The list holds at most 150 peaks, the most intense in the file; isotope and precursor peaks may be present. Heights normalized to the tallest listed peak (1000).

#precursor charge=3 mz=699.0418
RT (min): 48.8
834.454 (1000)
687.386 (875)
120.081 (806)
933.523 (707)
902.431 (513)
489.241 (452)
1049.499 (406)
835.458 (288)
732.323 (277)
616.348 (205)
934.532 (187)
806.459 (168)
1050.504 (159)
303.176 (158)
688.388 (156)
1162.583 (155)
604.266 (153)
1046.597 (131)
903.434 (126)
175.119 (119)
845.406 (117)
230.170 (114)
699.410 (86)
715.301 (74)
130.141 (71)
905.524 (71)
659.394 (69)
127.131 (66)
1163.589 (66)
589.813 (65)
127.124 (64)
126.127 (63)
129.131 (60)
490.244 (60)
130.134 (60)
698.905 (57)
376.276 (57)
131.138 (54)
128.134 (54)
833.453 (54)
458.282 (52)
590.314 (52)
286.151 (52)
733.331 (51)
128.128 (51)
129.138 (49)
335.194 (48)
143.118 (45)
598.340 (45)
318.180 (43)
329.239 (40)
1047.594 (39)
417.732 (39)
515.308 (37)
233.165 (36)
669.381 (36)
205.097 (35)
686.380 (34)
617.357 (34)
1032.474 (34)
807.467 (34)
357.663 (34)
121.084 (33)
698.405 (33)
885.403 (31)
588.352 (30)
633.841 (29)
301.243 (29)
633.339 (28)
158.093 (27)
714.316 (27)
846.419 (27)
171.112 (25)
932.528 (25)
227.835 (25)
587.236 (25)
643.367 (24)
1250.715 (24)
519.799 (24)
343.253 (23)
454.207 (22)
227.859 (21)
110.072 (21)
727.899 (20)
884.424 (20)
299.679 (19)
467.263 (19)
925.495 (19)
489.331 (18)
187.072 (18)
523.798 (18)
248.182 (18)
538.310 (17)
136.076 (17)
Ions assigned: 175.12 -> y1, 303.18 -> y2, 489.24 -> y4, 604.27 -> y5, 732.32 -> y6, 845.41 -> y7, 902.43 -> y8, 1049.50 -> y9, 1162.58 -> y10, 329.24 -> b1, 458.28 -> b2, 515.31 -> b3, 616.35 -> b4, 687.39 -> b5, 834.45 -> b6, 933.52 -> b7, 1046.60 -> b8, 158.09 -> y1-NH3, 286.15 -> y2-NH3, 587.24 -> y5-NH3, 714.32 -> y6-H2O, 715.30 -> y6-NH3, 357.66 -> y6-H2O^2, 884.42 -> y8-H2O, 885.40 -> y8-NH3, 1032.47 -> y9-NH3, 598.34 -> b4-H2O, 669.38 -> b5-H2O, 301.24 -> a1, 588.35 -> a4, 659.39 -> a5, 806.46 -> a6, 905.52 -> a7, 143.12 -> internal GI-CO, 171.11 -> internal GI, 187.07 -> internal EG, 205.10 -> internal FG, 318.18 -> internal AFV, 120.08 -> imm F, 230.17 -> cleaved tag, 126.13 -> reporter, 127.12 -> reporter, 127.13 -> reporter, 128.13 -> reporter, 128.13 -> reporter, 129.13 -> reporter, 129.14 -> reporter, 130.13 -> reporter, 130.14 -> reporter, 131.14 -> reporter, 121.08 -> imm F isotope, 490.24 -> y4 isotope, 688.39 -> b5 isotope, 733.33 -> y6 isotope, 807.47 -> a6 isotope, 835.46 -> b6 isotope, 903.43 -> y8 isotope, 934.53 -> b7 isotope, 1047.59 -> b8 isotope, 1050.50 -> y9 isotope, 1163.59 -> y10 isotope
Interpretation: (+229.16)-VEGTAFVIFGIQDGEQR
Confidence: almost certain
Elemental formula: C91[13C]4H148N23[15N]O29; Theoretical neutral mass: 2094.0949 Da; Precursor mass error: +4.2 ppm; Explained intensity: 90%; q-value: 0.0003; From protein: Complement C3 (C3, P01024); Location: 265-281; Taxon: Homo sapiens

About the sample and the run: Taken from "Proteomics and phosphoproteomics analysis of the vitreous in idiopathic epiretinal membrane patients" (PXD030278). The origin of the sample is Homo sapiens. Vitreous lysed with protease and phosphatase inhibitors, acetone-precipitated, trypsin-digested, TMT-labelled, high-pH RP fractionated into 9 fractions, IMAC phosphopeptide enrichment; nanoLC-MS/MS on Orbitrap Exploris 480 with FAIMS, DDA HCD. Sample details: material: vitreous humor. For digestion, trypsin was used. Spectra from Orbitrap Exploris 480, fragmentation method HCD.